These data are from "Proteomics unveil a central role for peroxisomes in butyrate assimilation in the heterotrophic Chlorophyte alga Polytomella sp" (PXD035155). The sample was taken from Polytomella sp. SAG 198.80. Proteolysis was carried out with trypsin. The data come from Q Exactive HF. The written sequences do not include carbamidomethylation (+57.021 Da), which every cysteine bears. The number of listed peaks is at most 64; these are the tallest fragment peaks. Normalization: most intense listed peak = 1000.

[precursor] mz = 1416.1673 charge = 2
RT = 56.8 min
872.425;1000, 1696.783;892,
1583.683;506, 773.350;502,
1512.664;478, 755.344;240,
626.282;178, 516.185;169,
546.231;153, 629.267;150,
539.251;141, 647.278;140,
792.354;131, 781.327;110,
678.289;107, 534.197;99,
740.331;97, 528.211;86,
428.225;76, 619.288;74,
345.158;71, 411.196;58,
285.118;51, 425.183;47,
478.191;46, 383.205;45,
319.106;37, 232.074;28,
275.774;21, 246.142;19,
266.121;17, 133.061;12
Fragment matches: 872.425 (b_8+); 1696.783 (b_16+); 1583.683 (b_15+); 773.350 (b_7+); 1512.664 (b_14+); 755.344 (b_7-H2O+); 626.282 (b_6+); 546.231 (y_5-H2O+); 539.251 (b_5+); 792.354 (b_15++); 678.289 (y_7+); 345.158 (int(CAL)); 411.196 (b_4+); 319.106 (int(SCA)); 232.074 (int(CA)); 246.142 (y_2+); 266.121 (int(HQ)); 133.061 (y_1+)
Matches:
* ATTHQSFVGTGYFDAISGVITGGSCALN - strong
Modifications: only the fixed ones; Formula: C123H187N33O42S; Calculated mass: 2830.3232 Da; Error: -1.1 ppm; Share of listed intensity explained: 79%; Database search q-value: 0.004; Precursor neutral mass: 2830.320 Da